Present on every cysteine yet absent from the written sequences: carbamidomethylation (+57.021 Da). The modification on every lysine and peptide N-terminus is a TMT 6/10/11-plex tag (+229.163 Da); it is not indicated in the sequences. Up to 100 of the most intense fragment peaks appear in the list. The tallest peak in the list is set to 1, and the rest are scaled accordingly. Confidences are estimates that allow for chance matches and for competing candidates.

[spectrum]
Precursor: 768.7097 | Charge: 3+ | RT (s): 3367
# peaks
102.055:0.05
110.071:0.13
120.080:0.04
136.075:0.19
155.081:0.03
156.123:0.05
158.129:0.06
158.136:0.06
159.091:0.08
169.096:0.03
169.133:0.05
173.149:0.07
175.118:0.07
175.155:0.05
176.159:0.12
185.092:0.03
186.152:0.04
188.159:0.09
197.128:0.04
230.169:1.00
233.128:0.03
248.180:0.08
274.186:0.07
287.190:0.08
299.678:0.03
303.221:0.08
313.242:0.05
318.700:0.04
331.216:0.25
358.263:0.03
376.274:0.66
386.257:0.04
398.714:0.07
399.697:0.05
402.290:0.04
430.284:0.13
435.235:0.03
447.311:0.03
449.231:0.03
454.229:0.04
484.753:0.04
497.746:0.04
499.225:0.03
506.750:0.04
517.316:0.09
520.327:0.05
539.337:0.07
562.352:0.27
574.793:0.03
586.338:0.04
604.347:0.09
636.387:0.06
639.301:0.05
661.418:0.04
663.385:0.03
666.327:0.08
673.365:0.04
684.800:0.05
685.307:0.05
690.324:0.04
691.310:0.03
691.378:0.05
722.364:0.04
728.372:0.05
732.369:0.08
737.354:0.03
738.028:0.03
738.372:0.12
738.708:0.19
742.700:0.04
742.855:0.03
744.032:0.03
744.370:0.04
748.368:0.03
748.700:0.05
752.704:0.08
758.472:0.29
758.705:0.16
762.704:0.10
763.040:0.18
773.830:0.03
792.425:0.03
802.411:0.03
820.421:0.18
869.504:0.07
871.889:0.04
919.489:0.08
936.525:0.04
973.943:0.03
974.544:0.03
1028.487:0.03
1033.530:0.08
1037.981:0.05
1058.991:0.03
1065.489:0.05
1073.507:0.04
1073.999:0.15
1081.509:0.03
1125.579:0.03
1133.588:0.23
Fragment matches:
mz,ion
376.274,y1
562.352,y2
661.418,y3
758.472,y4
506.750,y6++
742.855,y10++
331.216,b1
430.284,b2
517.316,b3
604.347,b4
691.378,b5
820.421,b6
919.489,b7
1033.530,b8
358.263,y1-H2O
454.229,y5-H2O++
497.746,y6-H2O++
684.800,y9-NH3++
586.338,b4-H2O
673.365,b5-H2O
802.411,b6-H2O
303.221,a1
402.290,a2
663.385,a5
792.425,a6
762.704,parent-H2O+++
763.040,parent-NH3+++
102.055,Imm-E
159.091,Imm-W
230.169,intact tag
685.307,y9-NH3++ isotope
Best candidate: TVSSSEVNVCSEPVWK plus a calcium ion in place of two protons (+37.947 Da), site not determined
Chance of being right: 0.90

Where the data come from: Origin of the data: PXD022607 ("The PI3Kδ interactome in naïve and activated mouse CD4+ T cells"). Organism(s): Mus musculus. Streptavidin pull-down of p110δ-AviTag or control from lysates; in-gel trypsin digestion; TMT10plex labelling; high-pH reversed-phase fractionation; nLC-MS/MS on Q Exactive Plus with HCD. The sample: material: CD4+ T cell blasts; extract: streptavidin affinity purification; mixed: p110δ-AviTag vs control pull-down, unstimulated vs TCR-stimulated. Digested with trypsin. These are HCD spectra acquired on Q Exactive Plus.